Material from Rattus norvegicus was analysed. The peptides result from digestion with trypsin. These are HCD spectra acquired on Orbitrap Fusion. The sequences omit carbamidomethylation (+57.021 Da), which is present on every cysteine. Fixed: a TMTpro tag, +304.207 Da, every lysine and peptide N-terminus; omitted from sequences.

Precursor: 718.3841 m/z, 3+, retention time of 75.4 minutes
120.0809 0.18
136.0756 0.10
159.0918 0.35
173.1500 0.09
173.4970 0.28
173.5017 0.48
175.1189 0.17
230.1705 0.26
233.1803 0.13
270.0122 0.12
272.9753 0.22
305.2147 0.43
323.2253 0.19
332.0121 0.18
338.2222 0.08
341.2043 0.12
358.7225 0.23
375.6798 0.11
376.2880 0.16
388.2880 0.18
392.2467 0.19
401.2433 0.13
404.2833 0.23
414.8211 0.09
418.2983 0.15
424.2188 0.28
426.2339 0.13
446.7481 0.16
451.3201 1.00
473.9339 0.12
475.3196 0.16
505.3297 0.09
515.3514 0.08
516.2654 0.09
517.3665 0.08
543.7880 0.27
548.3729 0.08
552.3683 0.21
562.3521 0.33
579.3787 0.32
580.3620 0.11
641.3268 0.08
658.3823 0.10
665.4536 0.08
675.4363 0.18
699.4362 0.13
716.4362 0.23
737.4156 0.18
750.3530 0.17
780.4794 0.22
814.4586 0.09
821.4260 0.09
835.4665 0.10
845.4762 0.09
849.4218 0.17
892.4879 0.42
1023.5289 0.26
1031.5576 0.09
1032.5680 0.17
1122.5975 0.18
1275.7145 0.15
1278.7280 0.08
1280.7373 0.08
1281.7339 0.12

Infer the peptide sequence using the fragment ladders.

For the precursor at m/z 718.3841 in charge state 3+, the neutral mass is 2152.130 Da.

The y ladder begins at 19.018 (water plus a proton) and is read from the C-terminus:
y1 451.3201: +432.3023 = K(+304.21)
y2 579.3787: +128.0586 = Q
y3 716.4362: +137.0575 = H
y4 845.4762: +129.0400 = E
y5 1031.5576: +186.0814 = W
Step from the last y ion to MH+: 1121.58 = a gap (residues unknown)

For the b series, read from the N-terminus and start from a proton (1.007):
b1 392.2467: +391.2394 = S with the terminal +304.21
b2 505.3297: +113.0830 = L/I
b3 562.3521: +57.0224 = G
b4 675.4363: +113.0842 = L/I
b5 835.4665: +160.0302 = C(+57.02)
b6 892.4879: +57.0214 = G
b7 1023.5289: +131.0410 = M
b8 1122.5975: +99.0686 = V

Peptide: SLGLCGMVWEHQK | calculated mass: 2152.142 Da. The steps do not tell L from I, so the letters chosen there are not shown by the ladders.

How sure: 0.99
Marked peaks: y1 451.32, cleaved tag 305.21, b6 892.49, imm W 159.09, b3 562.35, y2 579.38, b7 1023.53, y3 716.44, y3^2 358.72, b1 392.25, b4 675.44, b8 1122.60, b5 835.47, y4 845.48, y5 1031.56, b2 505.33